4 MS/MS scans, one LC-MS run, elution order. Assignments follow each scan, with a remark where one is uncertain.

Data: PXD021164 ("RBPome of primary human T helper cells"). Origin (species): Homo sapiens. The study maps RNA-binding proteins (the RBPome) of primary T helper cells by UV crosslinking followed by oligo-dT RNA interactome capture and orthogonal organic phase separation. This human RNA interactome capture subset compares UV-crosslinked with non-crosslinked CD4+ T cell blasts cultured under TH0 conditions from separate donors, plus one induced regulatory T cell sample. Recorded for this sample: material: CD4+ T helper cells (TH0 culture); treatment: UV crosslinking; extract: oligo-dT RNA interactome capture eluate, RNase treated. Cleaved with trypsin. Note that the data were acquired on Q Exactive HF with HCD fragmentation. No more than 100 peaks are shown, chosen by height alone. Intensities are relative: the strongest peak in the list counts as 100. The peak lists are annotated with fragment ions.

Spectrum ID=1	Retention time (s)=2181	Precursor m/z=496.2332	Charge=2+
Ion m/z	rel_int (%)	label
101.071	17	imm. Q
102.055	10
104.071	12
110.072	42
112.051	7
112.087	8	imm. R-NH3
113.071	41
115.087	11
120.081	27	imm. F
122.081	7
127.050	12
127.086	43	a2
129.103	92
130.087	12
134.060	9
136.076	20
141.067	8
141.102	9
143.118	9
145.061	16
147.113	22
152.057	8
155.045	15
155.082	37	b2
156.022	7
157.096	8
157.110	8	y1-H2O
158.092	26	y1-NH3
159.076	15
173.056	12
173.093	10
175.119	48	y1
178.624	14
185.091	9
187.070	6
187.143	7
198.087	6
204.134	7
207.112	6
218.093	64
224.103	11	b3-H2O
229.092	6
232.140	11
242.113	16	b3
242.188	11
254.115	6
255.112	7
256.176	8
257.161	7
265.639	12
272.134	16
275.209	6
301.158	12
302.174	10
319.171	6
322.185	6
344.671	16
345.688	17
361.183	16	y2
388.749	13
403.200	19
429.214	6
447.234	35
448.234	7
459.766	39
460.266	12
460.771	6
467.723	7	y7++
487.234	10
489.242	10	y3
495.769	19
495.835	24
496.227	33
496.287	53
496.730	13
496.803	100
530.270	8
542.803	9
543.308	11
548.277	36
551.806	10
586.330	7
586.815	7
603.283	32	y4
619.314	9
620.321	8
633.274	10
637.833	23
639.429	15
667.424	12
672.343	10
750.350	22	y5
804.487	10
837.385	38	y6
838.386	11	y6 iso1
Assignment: GPSFNQE(+57.02)R
Match confidence: 0.75

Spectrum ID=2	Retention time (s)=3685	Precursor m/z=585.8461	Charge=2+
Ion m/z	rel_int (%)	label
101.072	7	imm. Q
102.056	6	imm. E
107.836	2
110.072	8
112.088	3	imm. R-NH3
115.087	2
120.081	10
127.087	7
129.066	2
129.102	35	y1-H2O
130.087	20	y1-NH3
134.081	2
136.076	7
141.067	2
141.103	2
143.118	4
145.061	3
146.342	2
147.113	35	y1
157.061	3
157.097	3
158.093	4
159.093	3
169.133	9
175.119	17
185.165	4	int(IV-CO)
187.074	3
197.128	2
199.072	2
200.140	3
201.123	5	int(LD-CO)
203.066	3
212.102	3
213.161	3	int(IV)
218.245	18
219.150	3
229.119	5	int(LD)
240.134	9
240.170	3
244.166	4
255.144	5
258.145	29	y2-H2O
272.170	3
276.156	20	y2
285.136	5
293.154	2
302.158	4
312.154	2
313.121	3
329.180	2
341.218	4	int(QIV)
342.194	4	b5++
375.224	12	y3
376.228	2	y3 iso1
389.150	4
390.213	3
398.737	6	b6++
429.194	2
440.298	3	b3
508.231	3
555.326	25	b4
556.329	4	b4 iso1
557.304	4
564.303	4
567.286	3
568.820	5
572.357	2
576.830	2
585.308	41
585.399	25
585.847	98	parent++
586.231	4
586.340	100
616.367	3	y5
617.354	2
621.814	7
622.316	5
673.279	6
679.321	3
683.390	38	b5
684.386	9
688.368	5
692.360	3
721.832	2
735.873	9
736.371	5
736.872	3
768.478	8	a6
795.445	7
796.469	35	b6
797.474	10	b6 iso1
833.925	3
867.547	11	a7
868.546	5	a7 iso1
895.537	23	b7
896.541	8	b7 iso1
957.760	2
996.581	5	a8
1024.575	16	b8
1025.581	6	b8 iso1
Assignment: (+57.02)-RLLDQIVEK
Match confidence: 0.50
Also possible: RLLD(+57.02)QIVEK - 0.05
The doubt is over which residue is modified.

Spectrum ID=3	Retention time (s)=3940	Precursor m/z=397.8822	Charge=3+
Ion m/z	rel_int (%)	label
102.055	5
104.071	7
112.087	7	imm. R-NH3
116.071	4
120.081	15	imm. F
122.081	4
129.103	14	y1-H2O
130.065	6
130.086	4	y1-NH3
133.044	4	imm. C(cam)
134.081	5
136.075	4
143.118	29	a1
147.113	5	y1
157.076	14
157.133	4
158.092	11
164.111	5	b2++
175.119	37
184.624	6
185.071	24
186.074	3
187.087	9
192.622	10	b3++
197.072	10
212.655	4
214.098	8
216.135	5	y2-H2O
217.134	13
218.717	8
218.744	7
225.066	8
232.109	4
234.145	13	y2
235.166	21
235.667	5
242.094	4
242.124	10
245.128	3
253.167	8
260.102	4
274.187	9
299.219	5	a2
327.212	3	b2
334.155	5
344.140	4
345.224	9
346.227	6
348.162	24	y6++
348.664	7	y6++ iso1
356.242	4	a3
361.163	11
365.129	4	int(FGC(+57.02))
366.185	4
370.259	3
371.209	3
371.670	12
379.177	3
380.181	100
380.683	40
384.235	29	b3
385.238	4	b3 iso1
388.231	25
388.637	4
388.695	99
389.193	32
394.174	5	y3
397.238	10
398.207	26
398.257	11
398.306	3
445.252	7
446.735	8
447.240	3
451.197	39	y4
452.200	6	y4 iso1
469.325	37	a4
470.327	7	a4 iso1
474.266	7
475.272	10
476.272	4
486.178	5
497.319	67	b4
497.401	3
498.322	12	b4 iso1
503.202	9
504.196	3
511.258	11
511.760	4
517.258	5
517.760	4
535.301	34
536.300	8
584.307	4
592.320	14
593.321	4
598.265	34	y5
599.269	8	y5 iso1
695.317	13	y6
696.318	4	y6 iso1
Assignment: (+57.02)-LRGLPFGC(+57.02)SK
Match confidence: 0.90
Chemical formula: C52H86N16O14S
Cleavages seen: 8 of 9

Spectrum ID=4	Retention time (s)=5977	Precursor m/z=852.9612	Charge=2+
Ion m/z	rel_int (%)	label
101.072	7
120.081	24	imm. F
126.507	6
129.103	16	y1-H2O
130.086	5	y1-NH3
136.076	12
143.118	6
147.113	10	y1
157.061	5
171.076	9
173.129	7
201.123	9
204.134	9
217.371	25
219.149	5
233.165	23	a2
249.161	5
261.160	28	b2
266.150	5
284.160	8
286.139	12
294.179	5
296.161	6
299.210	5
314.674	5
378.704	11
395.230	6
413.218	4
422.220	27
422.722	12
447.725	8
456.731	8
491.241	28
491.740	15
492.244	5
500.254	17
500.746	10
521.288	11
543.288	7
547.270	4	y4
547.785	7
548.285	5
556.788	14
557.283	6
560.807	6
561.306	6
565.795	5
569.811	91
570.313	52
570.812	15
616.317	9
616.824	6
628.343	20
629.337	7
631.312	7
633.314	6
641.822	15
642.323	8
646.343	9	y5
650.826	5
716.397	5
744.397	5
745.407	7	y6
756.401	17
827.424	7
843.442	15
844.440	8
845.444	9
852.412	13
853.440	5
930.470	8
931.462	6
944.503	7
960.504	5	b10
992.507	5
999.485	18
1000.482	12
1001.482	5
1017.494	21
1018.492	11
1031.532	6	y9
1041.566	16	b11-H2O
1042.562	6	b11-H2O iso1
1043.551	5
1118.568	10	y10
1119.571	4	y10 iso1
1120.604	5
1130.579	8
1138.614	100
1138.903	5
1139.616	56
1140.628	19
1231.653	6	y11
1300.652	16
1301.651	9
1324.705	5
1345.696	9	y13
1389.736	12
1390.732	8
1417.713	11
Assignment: IFVGGLSANTVVE(+57.02)DVK
Match confidence: 0.40
Also possible: IFVGGLSANTVVED(+57.02)VK - 0.35
The doubt is over which residue is modified.